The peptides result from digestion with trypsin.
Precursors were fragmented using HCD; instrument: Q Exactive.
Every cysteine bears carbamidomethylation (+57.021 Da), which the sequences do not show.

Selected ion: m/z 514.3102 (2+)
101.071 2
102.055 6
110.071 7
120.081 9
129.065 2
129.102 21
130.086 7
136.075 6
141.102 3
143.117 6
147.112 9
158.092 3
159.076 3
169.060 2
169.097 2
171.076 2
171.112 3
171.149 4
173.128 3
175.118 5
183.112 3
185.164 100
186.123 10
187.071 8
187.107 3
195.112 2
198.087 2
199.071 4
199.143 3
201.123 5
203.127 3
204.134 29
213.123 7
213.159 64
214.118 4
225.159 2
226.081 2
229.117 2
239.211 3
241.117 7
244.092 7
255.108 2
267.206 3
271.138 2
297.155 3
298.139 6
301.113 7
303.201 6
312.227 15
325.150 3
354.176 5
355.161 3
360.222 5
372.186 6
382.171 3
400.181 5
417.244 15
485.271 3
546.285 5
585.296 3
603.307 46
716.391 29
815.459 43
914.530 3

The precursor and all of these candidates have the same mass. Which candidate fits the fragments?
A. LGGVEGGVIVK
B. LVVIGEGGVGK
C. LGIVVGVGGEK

Chosen: B (LVVIGEGGVGK).

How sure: 99%
Explained peaks: 102.055 Imm-E; 129.102 y1-H2O; 130.086 y1-NH3; 143.117 int IG-CO; 147.112 y1; 159.076 int GE-CO; 169.060 int GE-H2O; 171.112 int IG; 171.149 int VV-CO; 185.164 a2; 186.123 y2-H2O; 187.071 int GE; 187.107 y2-NH3; 199.143 int VV; 204.134 y2; 213.159 b2; 214.118 int GGV; 226.081 int GEG-H2O; 244.092 int GEG; 271.138 int GGVG; 301.113 int GEGG; 303.201 y3; 312.227 b3; 360.222 y4; 417.244 y5; 546.285 y6; 585.296 y7-H2O; 603.307 y7; 716.391 y8; 815.459 y9; 914.530 y10